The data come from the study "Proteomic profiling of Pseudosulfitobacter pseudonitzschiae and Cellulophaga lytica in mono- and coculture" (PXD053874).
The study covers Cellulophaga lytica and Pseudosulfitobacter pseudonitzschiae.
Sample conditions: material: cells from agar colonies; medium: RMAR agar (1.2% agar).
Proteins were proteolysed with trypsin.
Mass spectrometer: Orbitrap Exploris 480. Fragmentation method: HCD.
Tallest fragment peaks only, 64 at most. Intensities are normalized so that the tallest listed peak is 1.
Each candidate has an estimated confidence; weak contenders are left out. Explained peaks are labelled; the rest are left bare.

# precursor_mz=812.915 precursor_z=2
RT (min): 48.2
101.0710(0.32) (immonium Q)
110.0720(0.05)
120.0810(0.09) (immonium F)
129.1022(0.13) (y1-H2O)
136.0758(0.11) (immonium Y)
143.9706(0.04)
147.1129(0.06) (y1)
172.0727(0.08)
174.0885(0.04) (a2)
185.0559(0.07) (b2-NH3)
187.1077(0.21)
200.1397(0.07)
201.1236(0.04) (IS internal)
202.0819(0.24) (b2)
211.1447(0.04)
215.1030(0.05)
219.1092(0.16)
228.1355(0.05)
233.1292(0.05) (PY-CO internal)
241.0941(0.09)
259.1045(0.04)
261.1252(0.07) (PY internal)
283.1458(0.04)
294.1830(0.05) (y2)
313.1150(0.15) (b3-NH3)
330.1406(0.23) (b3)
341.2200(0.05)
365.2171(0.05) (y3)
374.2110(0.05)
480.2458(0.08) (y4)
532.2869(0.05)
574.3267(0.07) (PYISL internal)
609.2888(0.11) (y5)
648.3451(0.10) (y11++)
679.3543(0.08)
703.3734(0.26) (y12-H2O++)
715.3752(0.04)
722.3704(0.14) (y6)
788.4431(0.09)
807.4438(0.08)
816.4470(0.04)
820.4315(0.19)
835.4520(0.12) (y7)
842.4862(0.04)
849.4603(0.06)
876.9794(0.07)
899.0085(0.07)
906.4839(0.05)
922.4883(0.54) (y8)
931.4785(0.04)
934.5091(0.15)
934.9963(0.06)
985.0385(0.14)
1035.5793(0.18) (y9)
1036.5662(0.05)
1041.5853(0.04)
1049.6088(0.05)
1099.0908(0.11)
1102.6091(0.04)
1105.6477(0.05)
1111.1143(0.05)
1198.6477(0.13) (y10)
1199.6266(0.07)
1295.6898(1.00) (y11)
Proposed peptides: {"SNQPYISLLEDAFK": "99%"}
Modified residues: none
Molecular formula: C74H113N17O24
Calculated mass: 1623.8144 Da
Backbone bonds with an ion: 12 of 13
Protein: Uncharacterized protein (Celly_2654, F0R9X6)
Neutral mass: 1623.815 Da
Order not shown by the fragments: S1-N2